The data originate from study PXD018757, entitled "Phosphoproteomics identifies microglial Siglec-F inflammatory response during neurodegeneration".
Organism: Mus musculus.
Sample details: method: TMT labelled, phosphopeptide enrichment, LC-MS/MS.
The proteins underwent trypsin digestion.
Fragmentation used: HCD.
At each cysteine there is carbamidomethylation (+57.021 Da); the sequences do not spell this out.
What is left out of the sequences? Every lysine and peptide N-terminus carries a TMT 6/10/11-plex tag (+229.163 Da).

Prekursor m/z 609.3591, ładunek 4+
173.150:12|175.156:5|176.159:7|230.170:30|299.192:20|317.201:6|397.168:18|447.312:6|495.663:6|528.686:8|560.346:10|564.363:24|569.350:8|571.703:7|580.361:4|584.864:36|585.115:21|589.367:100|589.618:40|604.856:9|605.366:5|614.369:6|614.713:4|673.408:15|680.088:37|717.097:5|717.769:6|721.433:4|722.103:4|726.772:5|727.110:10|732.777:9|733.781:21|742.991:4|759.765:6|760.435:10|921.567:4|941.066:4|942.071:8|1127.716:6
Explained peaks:
447.312: y(2) +AK
673.408: y(4) +PE
1127.716: y(6) +PK
564.363: y(6)^2
742.991: y(7)^2 +K
495.663: y(7)^3
528.686: y(8)^3 +V
571.703: y(9)^3 +E
921.567: y(10)^2 +E
614.713: y(10)^3
680.088: y(12)^3 +PV
397.168: b(1) +S[Phospho]
605.366: b(7)-H3PO4^2
584.864: parent-H3PO4^4
604.856: parent-H2O^4
230.170: cleaved tag
585.115: parent-H3PO4^4 13C
Ranking:
  S[Phospho]PVEEVKPKPEAK | confident
Chemical formula: C96[13C]16H189N20[15N]4O32P
Intensity explained: 44%
Cleavages seen: 8 of 12
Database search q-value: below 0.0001
From protein: Neurofilament medium polypeptide (Nefm, P08553)
Protein's organism: Mus musculus